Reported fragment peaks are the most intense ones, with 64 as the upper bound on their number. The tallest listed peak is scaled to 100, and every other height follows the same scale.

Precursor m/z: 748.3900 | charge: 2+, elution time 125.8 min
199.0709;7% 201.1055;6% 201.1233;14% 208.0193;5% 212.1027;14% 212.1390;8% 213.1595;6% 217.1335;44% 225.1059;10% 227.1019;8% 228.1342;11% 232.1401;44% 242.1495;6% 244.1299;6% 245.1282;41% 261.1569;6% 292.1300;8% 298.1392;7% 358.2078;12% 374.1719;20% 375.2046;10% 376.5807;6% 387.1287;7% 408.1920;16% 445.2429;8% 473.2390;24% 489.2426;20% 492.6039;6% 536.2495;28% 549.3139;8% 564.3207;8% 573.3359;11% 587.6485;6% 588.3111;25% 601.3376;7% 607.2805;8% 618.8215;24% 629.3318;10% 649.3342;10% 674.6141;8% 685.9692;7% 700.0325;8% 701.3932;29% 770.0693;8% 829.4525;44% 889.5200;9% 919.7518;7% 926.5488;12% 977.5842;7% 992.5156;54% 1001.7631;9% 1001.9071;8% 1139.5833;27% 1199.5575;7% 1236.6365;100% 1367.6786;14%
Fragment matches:
m/z 232.14: y2
m/z 489.24: y5
m/z 588.31: y6
m/z 701.39: y7
m/z 829.45: y8
m/z 992.52: y9
m/z 1139.58: y10
m/z 1236.64: y11
m/z 618.82: y11++
m/z 1367.68: y12
m/z 213.16: int(IV)
m/z 217.13: int(PF-CO)
m/z 242.15: int(QI)
m/z 245.13: int(PF)
m/z 292.13: int(YQ)
m/z 408.19: int(PFY)
m/z 536.25: int(PFYQ)
m/z 649.33: int(PFYQI)
Top hit: KMPFYQIVAADGR
Confidence: very high, 99%
Mods: none | Bond coverage: 9 of 12 | Stretches of unproven order: A9-D11, G12-R13

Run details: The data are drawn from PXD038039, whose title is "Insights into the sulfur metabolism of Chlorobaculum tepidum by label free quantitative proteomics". Taxonomy: Chlorobaculum tepidum TLS. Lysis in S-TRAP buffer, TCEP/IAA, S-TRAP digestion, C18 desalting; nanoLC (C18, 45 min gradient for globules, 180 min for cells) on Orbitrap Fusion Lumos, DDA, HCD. Recorded for this sample: material: whole cell lysate; time: 40 hours post incubation. Protein cleavage by trypsin. Peptide fragmentation: HCD.